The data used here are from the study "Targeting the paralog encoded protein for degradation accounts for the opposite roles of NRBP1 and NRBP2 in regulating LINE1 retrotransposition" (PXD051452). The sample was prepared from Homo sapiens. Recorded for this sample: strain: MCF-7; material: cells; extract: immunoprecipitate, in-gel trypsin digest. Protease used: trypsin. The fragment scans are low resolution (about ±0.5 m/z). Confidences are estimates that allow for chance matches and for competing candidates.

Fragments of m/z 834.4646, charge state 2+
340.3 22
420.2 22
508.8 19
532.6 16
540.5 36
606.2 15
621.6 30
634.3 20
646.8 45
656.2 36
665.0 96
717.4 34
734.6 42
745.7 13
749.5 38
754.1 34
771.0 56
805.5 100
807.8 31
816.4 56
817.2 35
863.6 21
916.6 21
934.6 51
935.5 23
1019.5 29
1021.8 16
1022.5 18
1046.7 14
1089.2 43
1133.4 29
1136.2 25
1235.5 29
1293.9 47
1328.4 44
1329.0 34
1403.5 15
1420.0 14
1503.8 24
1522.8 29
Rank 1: [+42.0106]-ALIPLALEGTDVGQTK
Est. probability: 35%
Precursor neutral mass: 1666.915 Da
Peaks accounted for: b3 340.3 | y5 or b5-H2O 532.6 | b6 621.6 | y13 2+ 665.0 | b7 734.6 | y8 805.5 | b8 863.6 | y9-H2O 916.6 | y9 934.6 | y9 iso1 935.5 | b10 1021.8 | b12 1235.5 | y13 1328.4 | b15-H2O 1503.8